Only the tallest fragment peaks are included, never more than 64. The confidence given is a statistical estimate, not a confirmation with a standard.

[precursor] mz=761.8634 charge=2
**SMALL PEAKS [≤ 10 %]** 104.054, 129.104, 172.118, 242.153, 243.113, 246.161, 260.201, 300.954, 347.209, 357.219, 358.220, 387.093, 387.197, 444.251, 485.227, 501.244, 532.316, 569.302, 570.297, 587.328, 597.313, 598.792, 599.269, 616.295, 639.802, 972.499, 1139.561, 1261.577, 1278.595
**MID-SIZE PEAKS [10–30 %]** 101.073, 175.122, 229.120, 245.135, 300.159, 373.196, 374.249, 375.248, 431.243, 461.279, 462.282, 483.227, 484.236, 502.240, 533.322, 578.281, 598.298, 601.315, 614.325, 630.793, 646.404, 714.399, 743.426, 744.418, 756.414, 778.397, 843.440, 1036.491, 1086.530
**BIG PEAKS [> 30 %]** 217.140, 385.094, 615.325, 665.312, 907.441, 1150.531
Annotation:
175.122: y1
246.161: y2
431.243: y4
578.281: y5
665.312: y6
778.397: y7
907.441: y8
1036.491: y9
1150.531: y10
1278.595: y11
639.802: y11^2+
245.135: b2
373.196: b3
601.315: y6-64
714.399: y7-64
843.440: y8-64
1086.530: y10-64
1261.577: y11-17
630.793: y11-18^2+
217.140: a2
101.073: imm(Q)
104.054: imm(M)
Putative IDs:
1) MLQNEEISM(+15.99)GQAR, probability 99%
Mods: oxidation on M9 | Theoretical neutral mass: 1521.6916 Da | Intensity explained: 43% | Cleavages seen: 10 of 12 | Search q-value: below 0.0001 | Measured neutral mass: 1521.712 Da

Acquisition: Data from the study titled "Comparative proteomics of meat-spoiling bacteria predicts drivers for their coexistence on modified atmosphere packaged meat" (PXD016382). Sample conditions: material: bacterial cells; medium: meat simulation medium; time: exponential growth phase. The sample was digested using trypsin. The peptide ions were fragmented by HCD; the mass spectrometer was Q Exactive HF-X.